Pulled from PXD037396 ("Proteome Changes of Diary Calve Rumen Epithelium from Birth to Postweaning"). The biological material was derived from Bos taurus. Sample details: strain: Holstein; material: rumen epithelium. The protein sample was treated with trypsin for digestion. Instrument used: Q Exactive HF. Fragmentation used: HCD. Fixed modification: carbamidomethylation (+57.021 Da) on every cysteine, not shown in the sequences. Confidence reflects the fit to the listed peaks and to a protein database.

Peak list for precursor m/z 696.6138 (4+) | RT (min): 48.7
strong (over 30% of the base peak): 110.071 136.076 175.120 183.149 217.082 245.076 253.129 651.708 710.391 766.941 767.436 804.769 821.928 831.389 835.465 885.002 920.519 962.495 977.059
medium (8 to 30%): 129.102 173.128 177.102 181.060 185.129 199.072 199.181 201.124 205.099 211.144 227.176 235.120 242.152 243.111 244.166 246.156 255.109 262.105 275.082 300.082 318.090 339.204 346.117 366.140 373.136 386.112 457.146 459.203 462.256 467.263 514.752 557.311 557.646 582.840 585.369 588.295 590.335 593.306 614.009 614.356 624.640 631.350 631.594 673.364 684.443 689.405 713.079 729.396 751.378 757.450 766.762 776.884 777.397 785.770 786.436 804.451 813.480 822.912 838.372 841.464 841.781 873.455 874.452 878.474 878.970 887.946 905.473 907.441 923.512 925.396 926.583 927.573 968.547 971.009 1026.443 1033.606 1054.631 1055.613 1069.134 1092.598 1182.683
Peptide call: DEQGGCAILAVHLNTLLGERPVQHR
ID confidence: fairly confident, 90%
Modified residues: only the fixed ones; Molecular formula: C118H195N39O37S; Calculated mass: 2782.4297 Da; Share of listed intensity explained: 42%; Backbone bonds with an ion: 11 of 24; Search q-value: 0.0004; Taxon: Bos taurus; Order not fixed by the main ion series: D1-E2, G4-C6, N14-H24
Annotation: 175.12 is y1 | 710.39 is y12++ | 766.94 is y13++ | 835.47 is y14++ | 557.31 is y14+++ | 885.00 is y15++ | 590.34 is y15+++ | 920.52 is y16++ | 614.01 is y16+++ | 977.06 is y17++ | 651.71 is y17+++ | 1033.61 is y18++ | 689.41 is y18+++ | 1069.13 is y19++ | 713.08 is y19+++ | 804.45 is y22+++ | 245.08 is b2 | 373.14 is b3 | 968.55 is y17-NH3++ | 217.08 is a2 | 243.11 is int(QGG) | 275.08 is int(GGC) | 346.12 is int(GGCA) | 110.07 is immonium H | 557.65 is y14+++ isotope | 767.44 is y13++ isotope